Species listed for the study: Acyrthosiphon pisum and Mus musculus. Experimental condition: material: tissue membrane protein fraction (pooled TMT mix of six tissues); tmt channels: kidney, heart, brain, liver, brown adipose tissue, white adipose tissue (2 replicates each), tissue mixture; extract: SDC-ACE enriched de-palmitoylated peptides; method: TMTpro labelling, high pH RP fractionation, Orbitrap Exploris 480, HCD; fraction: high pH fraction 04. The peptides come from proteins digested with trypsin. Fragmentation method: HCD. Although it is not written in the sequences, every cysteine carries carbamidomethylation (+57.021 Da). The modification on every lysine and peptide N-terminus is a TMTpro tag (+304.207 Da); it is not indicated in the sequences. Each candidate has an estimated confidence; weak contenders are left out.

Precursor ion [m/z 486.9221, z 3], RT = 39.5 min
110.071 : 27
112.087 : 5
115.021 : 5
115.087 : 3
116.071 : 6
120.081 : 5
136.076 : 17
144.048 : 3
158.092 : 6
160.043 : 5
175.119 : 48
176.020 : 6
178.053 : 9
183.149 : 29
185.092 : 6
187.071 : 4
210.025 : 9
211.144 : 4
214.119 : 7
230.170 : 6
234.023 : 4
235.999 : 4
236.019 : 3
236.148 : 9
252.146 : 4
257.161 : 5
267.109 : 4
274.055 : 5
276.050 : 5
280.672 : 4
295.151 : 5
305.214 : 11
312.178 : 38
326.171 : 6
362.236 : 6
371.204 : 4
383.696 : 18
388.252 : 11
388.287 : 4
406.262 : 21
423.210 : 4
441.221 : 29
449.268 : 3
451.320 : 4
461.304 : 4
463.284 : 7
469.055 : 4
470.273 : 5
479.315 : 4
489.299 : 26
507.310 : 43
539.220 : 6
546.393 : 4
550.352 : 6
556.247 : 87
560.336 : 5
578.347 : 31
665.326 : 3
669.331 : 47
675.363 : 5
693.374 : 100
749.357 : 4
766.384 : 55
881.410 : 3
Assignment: TTADPIDEHR (99%)
Mods: only the fixed ones; Formula: C55[13C]7H100N16[15N]2O22; Calculated monoisotopic mass: 1457.7435 Da; Mass error: +0.7 ppm; Explained intensity: 78%; Cleavages seen: 9 of 9; Protein: Kinesin-like protein KIF2A (Kif2a, P28740); Protein's organism: Mus musculus; Stretches of unproven order: none
Peak assignments:
110.071 : 27 <imm. H>
112.087 : 5 <imm. R-NH3>
115.021 : 5 <unassigned>
115.087 : 3 <unassigned>
116.071 : 6 <unassigned>
120.081 : 5 <unassigned>
136.076 : 17 <unassigned>
144.048 : 3 <unassigned>
158.092 : 6 <y(1)-NH3>
160.043 : 5 <unassigned>
175.119 : 48 <y(1)>
176.020 : 6 <unassigned>
178.053 : 9 <unassigned>
183.149 : 29 <internal-PI-CO>
185.092 : 6 <unassigned>
187.071 : 4 <internal-AD>
210.025 : 9 <unassigned>
211.144 : 4 <internal-PI>
214.119 : 7 <unassigned>
230.170 : 6 <unassigned>
234.023 : 4 <unassigned>
235.999 : 4 <unassigned>
236.019 : 3 <unassigned>
236.148 : 9 <unassigned>
252.146 : 4 <unassigned>
257.161 : 5 <unassigned>
267.109 : 4 <internal-EH>
274.055 : 5 <unassigned>
276.050 : 5 <unassigned>
280.672 : 4 <unassigned>
295.151 : 5 <y(2)-NH3>
305.214 : 11 <whole tag>
312.178 : 38 <y(2)>
326.171 : 6 <internal-DPI>
362.236 : 6 <unassigned>
371.204 : 4 <unassigned>
383.696 : 18 <y(6)(2+)>
388.252 : 11 <unassigned>
388.287 : 4 <unassigned>
406.262 : 21 <b(1)>
423.210 : 4 <y(3)-H2O>
441.221 : 29 <y(3)>
449.268 : 3 <unassigned>
451.320 : 4 <unassigned>
461.304 : 4 <unassigned>
463.284 : 7 <unassigned>
469.055 : 4 <unassigned>
470.273 : 5 <unassigned>
479.315 : 4 <a(2)>
489.299 : 26 <b(2)-H2O>
507.310 : 43 <b(2)>
539.220 : 6 <y(4)-NH3>
546.393 : 4 <unassigned>
550.352 : 6 <a(3)>
556.247 : 87 <y(4)>
560.336 : 5 <b(3)-H2O>
578.347 : 31 <b(3)>
665.326 : 3 <unassigned>
669.331 : 47 <y(5)>
675.363 : 5 <b(4)-H2O>
693.374 : 100 <b(4)>
749.357 : 4 <y(6)-NH3>
766.384 : 55 <y(6)>
881.410 : 3 <y(7)>